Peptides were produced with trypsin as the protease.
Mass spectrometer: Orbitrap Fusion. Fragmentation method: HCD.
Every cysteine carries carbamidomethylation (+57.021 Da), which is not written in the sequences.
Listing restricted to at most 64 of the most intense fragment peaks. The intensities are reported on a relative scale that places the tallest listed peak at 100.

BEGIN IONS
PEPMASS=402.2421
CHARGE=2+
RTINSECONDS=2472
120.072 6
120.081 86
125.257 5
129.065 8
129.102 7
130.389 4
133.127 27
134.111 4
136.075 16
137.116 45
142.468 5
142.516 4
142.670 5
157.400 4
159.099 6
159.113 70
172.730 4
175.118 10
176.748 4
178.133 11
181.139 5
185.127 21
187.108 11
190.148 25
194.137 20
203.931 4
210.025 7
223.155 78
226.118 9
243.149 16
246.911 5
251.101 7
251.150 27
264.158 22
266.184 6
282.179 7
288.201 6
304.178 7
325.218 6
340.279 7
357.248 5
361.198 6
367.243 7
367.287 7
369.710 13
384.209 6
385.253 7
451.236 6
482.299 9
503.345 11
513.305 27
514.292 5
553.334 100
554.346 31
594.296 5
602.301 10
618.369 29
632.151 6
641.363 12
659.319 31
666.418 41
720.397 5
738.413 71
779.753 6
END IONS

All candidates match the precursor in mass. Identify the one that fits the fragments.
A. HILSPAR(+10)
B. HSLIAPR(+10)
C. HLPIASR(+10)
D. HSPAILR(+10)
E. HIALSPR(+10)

Option E.

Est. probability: 0.99
Annotation: 553.334 = y5, 223.155 = a2, 666.418 = y6, 251.150 = b2, 185.127 = y1, 482.299 = y4, 282.179 = y2, 304.178 = b3-H2O